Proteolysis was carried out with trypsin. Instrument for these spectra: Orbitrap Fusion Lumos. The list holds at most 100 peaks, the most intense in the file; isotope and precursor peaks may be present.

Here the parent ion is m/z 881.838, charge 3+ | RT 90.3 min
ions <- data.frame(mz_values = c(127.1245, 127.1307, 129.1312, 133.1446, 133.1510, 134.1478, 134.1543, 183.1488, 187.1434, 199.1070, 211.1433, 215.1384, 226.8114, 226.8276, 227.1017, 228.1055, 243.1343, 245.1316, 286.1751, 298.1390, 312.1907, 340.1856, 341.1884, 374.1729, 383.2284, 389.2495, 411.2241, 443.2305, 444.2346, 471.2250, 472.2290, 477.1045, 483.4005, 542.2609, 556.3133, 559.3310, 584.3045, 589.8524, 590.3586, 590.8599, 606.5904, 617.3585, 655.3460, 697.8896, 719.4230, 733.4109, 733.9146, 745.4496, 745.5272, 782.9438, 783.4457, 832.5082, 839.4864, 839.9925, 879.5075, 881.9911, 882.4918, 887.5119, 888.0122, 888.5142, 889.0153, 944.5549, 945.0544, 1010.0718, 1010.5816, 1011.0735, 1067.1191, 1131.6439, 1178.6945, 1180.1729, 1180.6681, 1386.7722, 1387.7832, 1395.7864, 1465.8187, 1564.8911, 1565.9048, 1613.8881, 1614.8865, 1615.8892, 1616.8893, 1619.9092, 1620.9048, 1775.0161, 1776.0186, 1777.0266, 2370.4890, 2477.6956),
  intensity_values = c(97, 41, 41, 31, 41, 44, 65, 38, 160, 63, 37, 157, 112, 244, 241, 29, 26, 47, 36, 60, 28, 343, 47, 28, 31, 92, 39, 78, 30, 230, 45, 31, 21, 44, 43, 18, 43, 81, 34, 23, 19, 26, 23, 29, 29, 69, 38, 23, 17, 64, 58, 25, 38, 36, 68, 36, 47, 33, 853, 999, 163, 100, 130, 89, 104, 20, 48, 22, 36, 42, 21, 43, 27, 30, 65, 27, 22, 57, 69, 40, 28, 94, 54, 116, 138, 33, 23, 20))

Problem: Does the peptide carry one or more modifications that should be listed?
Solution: Yes. To be listed: a TMTpro tag on K15.

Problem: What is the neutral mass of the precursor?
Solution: 2642.492 Da, i.e. (m/z − 1.00728) × 3.

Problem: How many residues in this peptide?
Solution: It contains 21 residues.

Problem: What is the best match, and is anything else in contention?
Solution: TLAPEIMIPLVATDK(tmtpro)ELDTLR
Probability: 99%

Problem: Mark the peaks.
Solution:
127.1245,reporter ion
127.1307,reporter ion
129.1312,reporter ion
133.1446,reporter ion
133.1510,reporter ion
134.1478,reporter ion
134.1543,reporter ion
183.1488,int. IP-CO
187.1434,a2
199.1070,int. PE-CO
211.1433,int. IP
215.1384,b2
227.1017,int. PE
228.1055,int. PE+i
243.1343,int. EI
245.1316,int. IM
286.1751,b3
298.1390,int. APE
340.1856,int. PEI
341.1884,int. PEI+i
374.1729,int. EIM
383.2284,b4
389.2495,y3
411.2241,int. LAPE
471.2250,int. PEIM
472.2290,int. PEIM+i
589.8524,y7^2
590.3586,y7^2+i
590.8599,y7^2+2i
617.3585,y5
697.8896,y9^2
733.4109,y10^2
733.9146,y10^2+i
782.9438,y11^2
783.4457,y11^2+i
839.4864,y12^2
839.9925,y12^2+i
879.5075,y13-NH3^2
888.0122,y13^2
888.5142,y13^2+i
889.0153,y13^2+2i
944.5549,y14^2
945.0544,y14^2+i
1010.0718,y15^2
1010.5816,y15^2+i
1564.8911,y11
1565.9048,y11+i
1775.0161,y13
1776.0186,y13+i
1777.0266,y13+2i